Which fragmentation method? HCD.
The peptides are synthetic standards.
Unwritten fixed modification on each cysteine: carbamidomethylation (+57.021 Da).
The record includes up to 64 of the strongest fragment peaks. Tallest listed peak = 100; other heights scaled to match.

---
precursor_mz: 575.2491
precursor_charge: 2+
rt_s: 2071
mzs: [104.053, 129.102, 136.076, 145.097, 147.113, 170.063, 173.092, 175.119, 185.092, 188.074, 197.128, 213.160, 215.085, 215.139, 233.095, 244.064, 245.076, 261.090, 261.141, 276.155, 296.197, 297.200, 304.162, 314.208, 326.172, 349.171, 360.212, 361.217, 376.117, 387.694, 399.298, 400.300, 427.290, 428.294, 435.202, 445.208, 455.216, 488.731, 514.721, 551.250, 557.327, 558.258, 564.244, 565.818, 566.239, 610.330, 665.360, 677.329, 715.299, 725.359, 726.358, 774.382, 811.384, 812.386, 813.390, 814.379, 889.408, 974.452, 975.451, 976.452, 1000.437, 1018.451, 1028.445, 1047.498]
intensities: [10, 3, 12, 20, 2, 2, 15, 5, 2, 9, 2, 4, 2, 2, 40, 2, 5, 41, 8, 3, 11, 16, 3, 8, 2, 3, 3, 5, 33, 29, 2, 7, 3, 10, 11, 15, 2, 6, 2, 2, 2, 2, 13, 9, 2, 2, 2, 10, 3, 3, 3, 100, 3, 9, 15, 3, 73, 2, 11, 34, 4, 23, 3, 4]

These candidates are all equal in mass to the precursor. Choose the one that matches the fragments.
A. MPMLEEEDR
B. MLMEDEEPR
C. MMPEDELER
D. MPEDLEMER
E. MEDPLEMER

E; MEDPLEMER.

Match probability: 99%
Fragment assignments: immonium M at 104.053 | y1 at 175.119 | a2 at 233.095 | ED internal at 245.076 | b2 at 261.090 | y2 at 304.162 | DPL internal at 326.172 | b3 at 376.117 | y6++ at 387.694 | y3 at 435.202 | y7++ at 445.208 | EDPL internal at 455.216 | y4 at 564.244 | precursor-H2O++ at 566.239 | y5 at 677.329 | b6 at 715.299 | y6 at 774.382 | y7 at 889.408 | y8-H2O at 1000.437 | y8 at 1018.451